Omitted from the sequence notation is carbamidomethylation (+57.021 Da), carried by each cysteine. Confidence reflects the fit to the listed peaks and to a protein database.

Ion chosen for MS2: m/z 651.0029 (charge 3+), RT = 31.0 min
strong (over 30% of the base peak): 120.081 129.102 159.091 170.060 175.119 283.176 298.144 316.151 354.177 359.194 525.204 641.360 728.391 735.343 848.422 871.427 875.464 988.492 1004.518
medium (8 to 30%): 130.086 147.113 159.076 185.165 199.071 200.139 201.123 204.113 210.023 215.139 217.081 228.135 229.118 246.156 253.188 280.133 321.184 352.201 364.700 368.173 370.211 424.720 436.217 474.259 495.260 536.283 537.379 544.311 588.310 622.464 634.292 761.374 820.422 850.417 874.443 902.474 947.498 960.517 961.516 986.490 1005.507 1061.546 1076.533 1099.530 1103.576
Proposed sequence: ASDHNPLLVEFSPGKPDK [very high]
Elemental formula: C87H135N23O28; Precursor error: +1.1 ppm; Bond coverage: 11 of 17; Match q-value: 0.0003; Protein match: UPF0294 protein YafD (yafD, P0A8U4); Protein positions: 249-266; Species: Escherichia coli; Measured neutral mass: 1949.987 Da; Stretches of unproven order: A1-S2, D3-N5, P6-L7, G14-K15, P16-D17
Ions assigned:
120.081,immonium F
129.102,y1-18
130.086,y1-17
147.113,y1
159.076,b2
201.123,VE-28 internal
229.118,VE internal
283.176,PGK internal
321.184,y6^2
359.194,y3
364.700,y7^2
368.173,b7^2
370.211,SPGK internal
424.720,b8^2
474.259,b9^2
495.260,PGKPD internal
525.204,b5
544.311,y5
641.360,y6
728.391,y7
735.343,b7
848.422,b8
875.464,y8
947.498,b9
986.490,y9-18
1004.518,y9
1076.533,b10
1103.576,y10

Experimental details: Organisms in this study: Escherichia coli and Saccharomyces cerevisiae. Sample conditions: material: recombinant Trx-Pol32 RBM (aa 248-264) fusion protein expressed in E. coli; treatment: in vitro kinase reaction with TAP-tagged Cdc7. Cleavage enzyme: trypsin. Acquisition: HCD on Orbitrap Exploris 480.